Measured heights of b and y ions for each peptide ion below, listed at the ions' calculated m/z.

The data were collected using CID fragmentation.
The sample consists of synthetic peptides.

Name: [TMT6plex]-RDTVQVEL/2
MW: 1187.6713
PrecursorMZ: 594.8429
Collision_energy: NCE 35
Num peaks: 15
261.145 2 y2
351.211 1 b4 2+
360.213 2 y3
386.271 2 b1
415.240 26 b5 2+
464.774 22 b6 2+
488.271 1 y4
501.298 12 b2
529.296 100 b7 2+
587.340 2 y5
688.388 1 y6
701.414 3 b4
829.473 9 b5
928.541 10 b6
1057.584 2 b7

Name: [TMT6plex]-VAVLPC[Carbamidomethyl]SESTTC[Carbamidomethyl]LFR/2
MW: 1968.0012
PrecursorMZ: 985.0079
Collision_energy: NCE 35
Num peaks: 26
329.239 12 b1
400.276 28 b2
499.344 43 b3
595.302 1 y4
612.428 46 b4
679.297 2 y11 2+
696.350 1 y5
735.839 1 y12 2+
797.397 1 y6
869.512 3 b6
884.429 12 y7
956.544 6 b7
1013.472 2 y8
1085.586 6 b8
1100.504 3 y9
1172.618 1 b9
1260.535 3 y10
1273.666 1 b10
1357.588 100 y11
1374.714 1 b11
1470.672 31 y12
1534.744 1 b12
1569.740 10 y13
1640.777 20 y14
1647.828 1 b13
1794.897 3 b14

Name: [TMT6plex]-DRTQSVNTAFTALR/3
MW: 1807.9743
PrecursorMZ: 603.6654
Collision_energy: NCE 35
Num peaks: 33
175.119 8 y1
230.648 8 y4 2+
251.153 5 b2 2+
288.203 8 y2
301.677 5 b3 2+
345.197 11 b1
359.240 8 y3
365.706 7 b4 2+
409.222 22 b5 2+
458.756 21 b6 2+
460.288 26 y4
501.298 18 b2
515.778 41 b7 2+
540.296 4 y10 2+
566.301 66 b8 2+
607.356 19 y5
675.354 60 b10 2+
678.393 52 y6
725.878 70 b11 2+
730.405 4 b4
732.900 30 y13 2+
761.397 100 b12 2+
779.441 29 y7
817.437 42 b5
893.484 45 y8
916.505 7 b6
992.552 7 y9
1030.548 1 b7
1079.584 5 y10
1131.596 1 b8
1202.633 3 b9
1207.643 4 y11
1308.691 3 y12

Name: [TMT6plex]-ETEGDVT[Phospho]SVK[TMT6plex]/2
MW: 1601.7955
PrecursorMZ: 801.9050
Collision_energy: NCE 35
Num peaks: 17
359.213 8 b1
376.276 30 y1
460.260 2 b2
475.344 8 y2
562.376 52 y3
572.278 1 y8 2+
589.303 16 b3
646.325 5 b4
743.390 91 y4
761.352 100 b5
842.459 15 y5
860.420 12 b6
1014.507 9 y7
1041.434 1 b7
1128.466 1 b8
1227.534 5 b9
1244.597 3 y9

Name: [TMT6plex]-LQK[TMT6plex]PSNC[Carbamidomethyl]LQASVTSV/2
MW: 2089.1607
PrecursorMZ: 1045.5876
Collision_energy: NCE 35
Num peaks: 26
343.254 2 b1
471.313 4 b2
492.266 1 y5
643.868 11 b7 2+
691.362 1 y7
700.410 19 b8 2+
764.440 80 b9 2+
799.958 64 b10 2+
828.571 40 b3
843.474 100 b11 2+
874.464 1 y14 2+
893.008 58 b12 2+
925.624 2 b4
943.532 56 b13 2+
964.477 5 y9
987.048 25 b14 2+
1012.656 5 b5
1126.698 6 b6
1262.604 9 y12
1286.729 4 b7
1399.813 11 b8
1527.872 7 b9
1598.909 5 b10
1619.862 2 y13
1747.921 2 y14
1785.009 1 b12

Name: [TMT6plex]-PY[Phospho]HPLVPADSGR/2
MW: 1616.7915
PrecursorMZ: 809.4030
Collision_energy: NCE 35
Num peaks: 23
301.648 4 y6 2+
319.172 35 y3
434.199 3 y4
505.237 3 y5
524.780 3 y10 2+
570.253 7 b2
592.807 1 b8 2+
602.289 100 y6
646.295 1 y11 2+
650.320 2 b9 2+
693.836 2 b10 2+
701.358 26 y7
707.312 38 b3
722.347 4 b11 2+
814.442 1 y8
911.495 36 y9
917.448 28 b5
1016.517 85 b6
1048.553 5 y10
1184.607 3 b8
1291.583 2 y11
1299.634 33 b9
1443.687 3 b11

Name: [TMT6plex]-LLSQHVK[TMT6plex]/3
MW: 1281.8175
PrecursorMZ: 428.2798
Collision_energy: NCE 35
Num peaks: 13
306.705 39 y3 2+
343.254 4 b1
376.276 100 y1
404.748 66 b5 2+
414.250 5 y5 2+
454.282 18 b6 2+
456.338 8 b2
470.793 2 y6 2+
475.344 73 y2
543.370 9 b3
612.403 11 y3
671.429 61 b4
808.488 3 b5

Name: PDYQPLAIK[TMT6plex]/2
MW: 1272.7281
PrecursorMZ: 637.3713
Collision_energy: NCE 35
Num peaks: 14
213.087 4 b2
376.150 30 b3
385.771 4 y5 2+
489.360 23 y2
504.209 40 b4
531.331 1 y7 2+
560.397 12 y3
601.262 3 b5
673.481 5 y4
714.346 4 b6
770.534 100 y5
785.383 12 b7
898.592 14 y6
1061.656 2 y7

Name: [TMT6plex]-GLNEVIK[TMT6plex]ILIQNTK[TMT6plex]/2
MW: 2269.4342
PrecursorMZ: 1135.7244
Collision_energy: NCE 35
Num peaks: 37
376.276 34 y1
400.276 7 b2
477.323 10 y2
514.319 7 b3
591.366 39 y3
606.889 4 b7 2+
643.361 39 b4
663.431 11 b8 2+
708.471 4 y8 2+
719.425 49 y4
719.974 9 b9 2+
742.430 38 b5
765.013 13 y9 2+
776.516 11 b10 2+
814.547 6 y10 2+
832.509 51 y5
855.514 33 b6
879.069 10 y11 2+
897.566 22 b12 2+
936.090 7 y12 2+
945.593 53 y6
948.090 18 b13 2+
992.632 19 y13 2+
1058.677 91 y7
1212.772 66 b7
1325.856 100 b8
1415.935 36 y8
1438.940 69 b9
1529.019 33 y9
1552.024 78 b10
1628.088 10 y10
1680.082 30 b11
1757.130 3 y11
1794.125 18 b12
1871.173 10 y12
1895.173 7 b13
1984.257 4 y13

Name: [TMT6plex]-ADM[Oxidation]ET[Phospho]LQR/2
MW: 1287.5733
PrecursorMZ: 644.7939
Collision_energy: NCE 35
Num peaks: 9
301.207 4 b1
303.178 10 y2
416.234 100 b2
494.694 1 y7 2+
692.312 16 b4
873.354 20 y6
986.410 1 b6
988.381 2 y7
1114.469 9 b7

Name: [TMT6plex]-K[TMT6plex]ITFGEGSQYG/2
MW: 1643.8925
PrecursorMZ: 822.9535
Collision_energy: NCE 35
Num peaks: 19
503.328 3 b5 2+
567.850 23 b6 2+
587.428 8 b1
596.361 10 b7 2+
640.257 22 y6
697.279 4 y7
700.512 7 b2
703.906 100 b9 2+
785.438 48 b10 2+
801.560 7 b3
844.347 1 y8
945.395 2 y9
948.628 7 b4
1005.650 3 b5
1058.479 1 y10
1134.692 7 b6
1191.714 4 b7
1278.746 6 b8
1406.804 2 b9

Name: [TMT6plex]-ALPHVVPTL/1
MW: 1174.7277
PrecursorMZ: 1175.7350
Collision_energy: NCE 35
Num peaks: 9
414.291 10 b2
648.403 16 b4
665.398 1 y6
747.471 49 b5
762.451 15 y7
846.540 100 b6
875.535 6 y8
943.593 3 b7
1044.640 45 b8

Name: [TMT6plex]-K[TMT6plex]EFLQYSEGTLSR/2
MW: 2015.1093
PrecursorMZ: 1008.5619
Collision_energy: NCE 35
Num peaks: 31
476.283 3 y4
520.754 1 y9 2+
533.304 36 y5
577.296 2 y10 2+
587.428 19 b1
634.376 6 b6 2+
662.347 4 y6
677.892 3 b7 2+
715.352 6 y12 2+
716.471 22 b2
742.414 11 b8 2+
749.379 10 y7
770.924 8 b9 2+
821.448 8 b10 2+
863.539 14 b3
877.990 11 b11 2+
912.442 33 y8
921.506 21 b12 2+
976.623 100 b4
1040.501 13 y9
1104.682 18 b5
1153.585 13 y10
1267.745 8 b6
1300.653 31 y11
1354.777 9 b7
1429.696 28 y12
1483.820 42 b8
1540.841 4 b9
1641.889 7 b10
1754.973 2 b11
1842.005 15 b12